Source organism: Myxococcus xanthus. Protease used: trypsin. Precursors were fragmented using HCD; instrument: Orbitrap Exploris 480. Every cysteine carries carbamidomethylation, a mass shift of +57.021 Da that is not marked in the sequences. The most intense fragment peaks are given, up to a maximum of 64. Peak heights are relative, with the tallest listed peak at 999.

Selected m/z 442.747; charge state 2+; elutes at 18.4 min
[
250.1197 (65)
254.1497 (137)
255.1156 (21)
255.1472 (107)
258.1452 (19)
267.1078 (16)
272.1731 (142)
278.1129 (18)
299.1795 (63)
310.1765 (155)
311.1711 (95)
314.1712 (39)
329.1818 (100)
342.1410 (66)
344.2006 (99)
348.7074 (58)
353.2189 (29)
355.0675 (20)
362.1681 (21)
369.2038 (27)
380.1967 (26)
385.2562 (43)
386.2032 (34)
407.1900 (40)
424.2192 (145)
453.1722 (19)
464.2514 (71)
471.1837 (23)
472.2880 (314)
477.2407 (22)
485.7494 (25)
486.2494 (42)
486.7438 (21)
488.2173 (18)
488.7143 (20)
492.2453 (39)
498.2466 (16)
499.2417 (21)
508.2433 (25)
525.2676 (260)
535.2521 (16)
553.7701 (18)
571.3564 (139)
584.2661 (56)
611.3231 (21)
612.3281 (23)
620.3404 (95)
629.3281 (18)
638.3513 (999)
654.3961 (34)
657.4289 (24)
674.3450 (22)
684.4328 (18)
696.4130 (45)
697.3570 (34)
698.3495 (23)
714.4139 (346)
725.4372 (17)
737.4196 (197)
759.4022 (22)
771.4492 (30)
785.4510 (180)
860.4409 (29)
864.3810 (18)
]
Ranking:
#1 FVLTNYK, probability 99%
PTMs: none
Ion assignments:
| m/z | ion |
|---|---|
| 250.1197 | NY-CO internal |
| 278.1129 | NY internal |
| 310.1765 | y2+ |
| 311.1711 | LTN-H2O internal |
| 329.1818 | LTN internal |
| 407.1900 | y3-NH3+ |
| 424.2192 | y3+ |
| 492.2453 | LTNY internal |
| 508.2433 | y4-NH3+ |
| 525.2676 | y4+ |
| 620.3404 | y5-H2O+ |
| 638.3513 | y5+ |
| 737.4196 | y6+ |